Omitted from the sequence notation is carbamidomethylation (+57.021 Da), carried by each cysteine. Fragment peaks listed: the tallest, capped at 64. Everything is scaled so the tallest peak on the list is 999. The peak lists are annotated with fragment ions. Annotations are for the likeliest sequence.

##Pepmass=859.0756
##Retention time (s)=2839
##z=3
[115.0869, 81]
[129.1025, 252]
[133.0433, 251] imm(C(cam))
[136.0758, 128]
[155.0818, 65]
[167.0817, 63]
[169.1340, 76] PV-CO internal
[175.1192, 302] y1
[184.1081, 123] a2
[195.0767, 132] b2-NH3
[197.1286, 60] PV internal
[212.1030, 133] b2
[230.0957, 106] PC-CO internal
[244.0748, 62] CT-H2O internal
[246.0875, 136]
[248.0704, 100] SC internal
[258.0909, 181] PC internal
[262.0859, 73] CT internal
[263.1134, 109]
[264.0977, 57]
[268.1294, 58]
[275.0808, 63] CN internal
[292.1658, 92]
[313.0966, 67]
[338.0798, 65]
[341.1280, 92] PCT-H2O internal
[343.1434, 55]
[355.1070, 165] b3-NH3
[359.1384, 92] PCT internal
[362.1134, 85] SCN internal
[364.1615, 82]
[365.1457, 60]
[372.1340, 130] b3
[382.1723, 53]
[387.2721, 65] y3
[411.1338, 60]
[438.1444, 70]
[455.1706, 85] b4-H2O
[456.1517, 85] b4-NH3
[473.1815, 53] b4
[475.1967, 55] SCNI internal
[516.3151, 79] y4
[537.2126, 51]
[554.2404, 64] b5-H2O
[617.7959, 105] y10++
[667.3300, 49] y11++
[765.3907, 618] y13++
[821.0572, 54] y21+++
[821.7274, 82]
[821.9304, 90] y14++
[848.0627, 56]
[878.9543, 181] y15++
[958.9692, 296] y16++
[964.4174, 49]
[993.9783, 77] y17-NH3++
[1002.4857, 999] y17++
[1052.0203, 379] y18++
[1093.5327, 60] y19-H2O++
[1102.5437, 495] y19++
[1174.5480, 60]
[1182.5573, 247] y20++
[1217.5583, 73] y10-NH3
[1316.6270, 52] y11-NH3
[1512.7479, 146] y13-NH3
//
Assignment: NPCTVSCNIPVVSGRECEEVIR
Reliability: 0.99
Other candidates: none found
Modifications: only the fixed ones
Calculated monoisotopic mass: 2574.1989 Da
Precursor error: +2.4 ppm
Intensity explained: 78%
Bond coverage: 14 of 21
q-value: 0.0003
Order taken from the database: P10-V11, S13-E18, V20-I21

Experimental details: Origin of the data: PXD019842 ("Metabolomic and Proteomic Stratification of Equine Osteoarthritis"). Species: Equus caballus. Sample details: material: synovial fluid; extract: ProteoMiner depleted. Proteins were digested with trypsin. Instrument of acquisition: Q Exactive.